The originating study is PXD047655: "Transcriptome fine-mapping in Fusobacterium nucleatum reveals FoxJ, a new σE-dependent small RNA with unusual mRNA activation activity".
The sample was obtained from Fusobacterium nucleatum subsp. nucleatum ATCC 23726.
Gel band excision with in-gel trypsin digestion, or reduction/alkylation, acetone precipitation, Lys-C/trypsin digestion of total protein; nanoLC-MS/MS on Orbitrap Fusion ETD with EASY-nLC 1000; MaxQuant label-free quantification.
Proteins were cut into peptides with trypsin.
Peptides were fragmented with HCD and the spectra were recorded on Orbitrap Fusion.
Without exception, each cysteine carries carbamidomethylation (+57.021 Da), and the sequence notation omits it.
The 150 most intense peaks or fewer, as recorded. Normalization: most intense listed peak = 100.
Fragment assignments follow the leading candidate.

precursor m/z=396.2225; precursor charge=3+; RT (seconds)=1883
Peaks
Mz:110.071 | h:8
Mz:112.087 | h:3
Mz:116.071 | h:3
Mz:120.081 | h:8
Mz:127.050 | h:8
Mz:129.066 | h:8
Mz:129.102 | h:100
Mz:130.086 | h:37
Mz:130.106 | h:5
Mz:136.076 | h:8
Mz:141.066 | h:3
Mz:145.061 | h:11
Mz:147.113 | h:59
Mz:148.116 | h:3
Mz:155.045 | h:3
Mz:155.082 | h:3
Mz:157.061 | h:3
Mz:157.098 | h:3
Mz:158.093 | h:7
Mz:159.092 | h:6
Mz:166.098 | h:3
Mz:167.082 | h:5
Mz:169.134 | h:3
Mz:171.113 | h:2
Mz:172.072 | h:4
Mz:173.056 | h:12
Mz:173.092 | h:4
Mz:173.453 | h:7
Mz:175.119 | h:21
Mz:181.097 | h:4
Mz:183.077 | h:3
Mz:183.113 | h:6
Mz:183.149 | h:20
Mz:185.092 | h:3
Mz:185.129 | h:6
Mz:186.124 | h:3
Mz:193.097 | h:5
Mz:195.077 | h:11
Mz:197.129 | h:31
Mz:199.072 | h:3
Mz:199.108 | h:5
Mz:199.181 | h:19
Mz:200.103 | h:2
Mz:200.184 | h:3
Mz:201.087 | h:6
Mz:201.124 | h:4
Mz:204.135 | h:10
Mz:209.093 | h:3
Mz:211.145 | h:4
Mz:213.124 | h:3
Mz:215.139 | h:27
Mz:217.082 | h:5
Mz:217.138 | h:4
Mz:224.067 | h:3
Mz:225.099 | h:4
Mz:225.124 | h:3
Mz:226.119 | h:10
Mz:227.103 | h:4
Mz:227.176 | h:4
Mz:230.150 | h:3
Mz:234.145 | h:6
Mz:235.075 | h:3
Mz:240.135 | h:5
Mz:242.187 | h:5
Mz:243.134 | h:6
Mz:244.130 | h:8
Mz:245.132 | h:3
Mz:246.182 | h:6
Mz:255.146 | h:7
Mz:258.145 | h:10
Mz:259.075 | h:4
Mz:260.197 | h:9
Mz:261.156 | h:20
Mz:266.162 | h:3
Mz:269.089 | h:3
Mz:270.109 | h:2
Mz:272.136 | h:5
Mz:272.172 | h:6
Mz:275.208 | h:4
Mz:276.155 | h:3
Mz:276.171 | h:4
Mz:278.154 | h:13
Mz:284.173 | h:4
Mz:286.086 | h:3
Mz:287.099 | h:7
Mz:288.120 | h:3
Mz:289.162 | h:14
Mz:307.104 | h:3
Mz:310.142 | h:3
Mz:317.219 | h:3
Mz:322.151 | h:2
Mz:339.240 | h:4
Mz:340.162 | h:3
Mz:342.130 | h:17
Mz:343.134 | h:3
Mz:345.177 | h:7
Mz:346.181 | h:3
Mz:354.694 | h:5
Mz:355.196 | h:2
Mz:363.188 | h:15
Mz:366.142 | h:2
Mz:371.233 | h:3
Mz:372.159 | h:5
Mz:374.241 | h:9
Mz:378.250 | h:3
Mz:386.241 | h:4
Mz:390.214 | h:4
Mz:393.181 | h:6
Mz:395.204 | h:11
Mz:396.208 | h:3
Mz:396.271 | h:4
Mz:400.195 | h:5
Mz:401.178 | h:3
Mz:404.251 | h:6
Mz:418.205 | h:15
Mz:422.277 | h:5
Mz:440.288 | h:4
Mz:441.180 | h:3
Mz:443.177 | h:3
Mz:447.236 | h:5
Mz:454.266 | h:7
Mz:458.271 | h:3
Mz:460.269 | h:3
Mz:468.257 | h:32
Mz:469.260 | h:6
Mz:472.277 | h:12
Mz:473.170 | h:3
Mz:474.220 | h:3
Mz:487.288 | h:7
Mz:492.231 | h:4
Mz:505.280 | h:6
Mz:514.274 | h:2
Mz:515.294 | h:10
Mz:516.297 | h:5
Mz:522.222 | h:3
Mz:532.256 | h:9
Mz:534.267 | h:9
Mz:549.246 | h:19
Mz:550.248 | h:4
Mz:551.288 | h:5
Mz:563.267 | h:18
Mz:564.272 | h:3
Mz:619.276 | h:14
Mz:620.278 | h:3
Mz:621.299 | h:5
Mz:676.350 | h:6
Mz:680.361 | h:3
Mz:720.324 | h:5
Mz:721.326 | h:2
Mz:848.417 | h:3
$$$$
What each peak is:
y(1)	147.113
y(2)	278.154
y(3)	393.181
y(4)	522.222
y(5)	619.276
y(5)^2	310.142
y(6)	720.324
y(7)	848.417
b(3)	339.240
y(1)-H2O	129.102
y(1)-NH3	130.086
y(1)-H2O iso1	130.106
y(1) iso1	148.116
y(5) iso1	620.278
y(6) iso1	721.326
Proposed peptide: KPIKTPEDMK, probability 99%
PTMs: none; Mass error: +2.5 ppm; Bonds covered: 7 of 9; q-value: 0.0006; Source protein: Bacterial extracellular solute-binding protein, family 7 (HMPREF0397_0438, D5RB53); Location: 168-177; Neutral mass: 1185.646 Da
Likely co-fragmented peptide: DGNMLNK, charge 2, m/z 396.19; its peaks: b(2) 173.056, y(2) 261.156, b(3) 287.099, y(3) 374.241, y(4) 505.280, y(6) 676.350